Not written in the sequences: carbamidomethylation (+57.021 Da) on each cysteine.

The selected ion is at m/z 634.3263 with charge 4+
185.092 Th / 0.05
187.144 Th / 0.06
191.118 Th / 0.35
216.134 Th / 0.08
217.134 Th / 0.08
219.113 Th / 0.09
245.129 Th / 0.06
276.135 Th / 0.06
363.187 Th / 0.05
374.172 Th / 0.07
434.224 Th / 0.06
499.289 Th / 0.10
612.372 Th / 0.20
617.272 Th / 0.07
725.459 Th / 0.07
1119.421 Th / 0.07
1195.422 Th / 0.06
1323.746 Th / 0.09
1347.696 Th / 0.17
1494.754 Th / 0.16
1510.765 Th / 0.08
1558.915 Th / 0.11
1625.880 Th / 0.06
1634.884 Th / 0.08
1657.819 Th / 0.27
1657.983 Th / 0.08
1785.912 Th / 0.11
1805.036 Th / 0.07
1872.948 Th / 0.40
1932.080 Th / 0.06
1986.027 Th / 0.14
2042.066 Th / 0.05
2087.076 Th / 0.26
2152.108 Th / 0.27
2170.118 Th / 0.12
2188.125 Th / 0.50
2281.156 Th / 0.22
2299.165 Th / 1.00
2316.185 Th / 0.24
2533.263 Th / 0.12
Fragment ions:
363.19	y3 +SKE
434.22	y4 +A
1347.70	y13
1494.75	y14 +F
1657.82	y15 +Y
1785.91	y16 +K
1872.95	y17 +S
1986.03	y18 +I
2087.08	y19 +T
2188.13	y20 +T
2316.19	y21 +Q
219.11	b2 +AF
2170.12	y20-H2O
2299.17	y21-NH3
191.12	a2
216.13	int. SK
276.14	int. FQ
Best candidate: AFQTTISKYFSERGDAVAKASKE
Reliability: high
Explained intensity: 65%
Bond coverage: 11 of 22
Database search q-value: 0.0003
Protein match: Proteasome activator complex subunit 2 (PSME2, Q9UL46)
Protein positions: 159-181
Species: Homo sapiens
Measured neutral mass: 2533.276 Da

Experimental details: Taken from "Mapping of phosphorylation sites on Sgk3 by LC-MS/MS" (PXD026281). The sample was taken from Homo sapiens. Sample details: strain: HEK 293T cells (expression host); material: purified recombinant Sgk3 protein; extract: GluC digest. Enzyme used for proteolysis: Glu-C. Instrument of acquisition: Q Exactive. Fragment peaks have been charge-reduced to 1+ wherever their charge could be determined.